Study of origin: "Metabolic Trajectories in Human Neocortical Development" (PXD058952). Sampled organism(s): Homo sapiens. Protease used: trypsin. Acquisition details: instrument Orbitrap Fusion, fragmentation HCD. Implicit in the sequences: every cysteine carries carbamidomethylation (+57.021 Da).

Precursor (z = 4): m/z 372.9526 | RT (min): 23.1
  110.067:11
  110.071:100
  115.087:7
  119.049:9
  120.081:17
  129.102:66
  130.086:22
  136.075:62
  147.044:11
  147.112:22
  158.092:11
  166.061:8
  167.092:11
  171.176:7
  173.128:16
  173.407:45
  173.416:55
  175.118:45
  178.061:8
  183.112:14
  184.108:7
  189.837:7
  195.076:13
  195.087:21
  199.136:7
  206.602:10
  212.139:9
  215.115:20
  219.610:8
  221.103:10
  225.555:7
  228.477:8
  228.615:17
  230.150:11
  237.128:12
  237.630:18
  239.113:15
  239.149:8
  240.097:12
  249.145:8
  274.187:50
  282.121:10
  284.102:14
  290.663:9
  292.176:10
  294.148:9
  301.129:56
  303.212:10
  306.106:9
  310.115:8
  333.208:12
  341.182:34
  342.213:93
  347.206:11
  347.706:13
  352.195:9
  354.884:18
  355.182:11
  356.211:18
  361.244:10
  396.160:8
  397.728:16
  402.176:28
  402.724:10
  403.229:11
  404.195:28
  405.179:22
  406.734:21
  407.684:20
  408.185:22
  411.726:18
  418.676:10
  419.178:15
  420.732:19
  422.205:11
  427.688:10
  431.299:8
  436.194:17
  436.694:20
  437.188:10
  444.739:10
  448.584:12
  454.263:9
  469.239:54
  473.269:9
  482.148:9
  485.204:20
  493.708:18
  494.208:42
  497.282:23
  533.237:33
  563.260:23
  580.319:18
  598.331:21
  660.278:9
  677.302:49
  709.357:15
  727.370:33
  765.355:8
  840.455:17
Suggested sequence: RKPDTIEVQQM(+15.99)K, 0.90
PTMs: oxidation on M11
Calculated mass: 1487.7766 Da
Matched intensity: 20%
Measured neutral mass: 1487.781 Da
Assigned peaks: 129.10: y1-H2O; 130.09: y1-NH3; 147.11: y1; 230.15: y2-CH4SO; 249.15: b4²⁺; 290.66: b5-H2O²⁺; 294.15: y2; 347.21: b6-H2O²⁺; 356.21: b6²⁺; 404.20: y3-H2O; 405.18: y3-NH3; 411.73: b7-H2O²⁺; 420.73: b7²⁺; 422.21: y3; 497.28: b4; 533.24: y4-NH3; 580.32: b5-H2O; 598.33: b5; 840.46: b7